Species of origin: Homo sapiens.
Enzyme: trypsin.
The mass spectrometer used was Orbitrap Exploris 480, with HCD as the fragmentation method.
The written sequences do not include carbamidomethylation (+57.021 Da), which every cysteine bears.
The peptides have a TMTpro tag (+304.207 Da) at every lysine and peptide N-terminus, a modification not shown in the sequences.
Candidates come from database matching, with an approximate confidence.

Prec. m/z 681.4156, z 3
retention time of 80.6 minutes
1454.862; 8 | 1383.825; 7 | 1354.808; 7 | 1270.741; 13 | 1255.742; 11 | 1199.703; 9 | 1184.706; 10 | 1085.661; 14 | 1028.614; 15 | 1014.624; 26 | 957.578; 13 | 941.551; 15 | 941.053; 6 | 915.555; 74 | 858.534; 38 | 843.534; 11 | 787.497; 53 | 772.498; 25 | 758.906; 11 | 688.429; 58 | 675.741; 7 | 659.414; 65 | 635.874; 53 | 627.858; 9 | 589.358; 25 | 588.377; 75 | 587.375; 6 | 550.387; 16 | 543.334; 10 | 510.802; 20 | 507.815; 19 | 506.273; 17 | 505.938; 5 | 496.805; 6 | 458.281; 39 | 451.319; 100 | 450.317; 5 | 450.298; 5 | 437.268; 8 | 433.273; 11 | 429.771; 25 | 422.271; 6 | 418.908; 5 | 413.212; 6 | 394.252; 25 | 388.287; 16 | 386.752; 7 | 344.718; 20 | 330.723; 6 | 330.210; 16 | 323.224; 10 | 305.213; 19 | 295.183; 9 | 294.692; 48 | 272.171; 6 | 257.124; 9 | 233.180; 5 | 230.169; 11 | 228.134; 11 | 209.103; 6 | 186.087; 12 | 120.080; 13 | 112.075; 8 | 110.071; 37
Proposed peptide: GNLVVQN[Deamidated]KQ[Deamidated]K, probability 55%; alternatively GNLVVQ[Deamidated]NKQ[Deamidated]K, probability 30%; alternatively GNLVVQ[Deamidated]N[Deamidated]KQK, probability 10%
Organism: Homo sapiens
Ions assigned under the best match: 451.319 (y_1), 915.555 (b_6), 688.429 (b_4), 787.497 (b_5), 589.358 (b_3), 305.213 (whole tag), 1255.742 (y_5), 675.741 (prec-NH3+++), 1354.808 (y_6)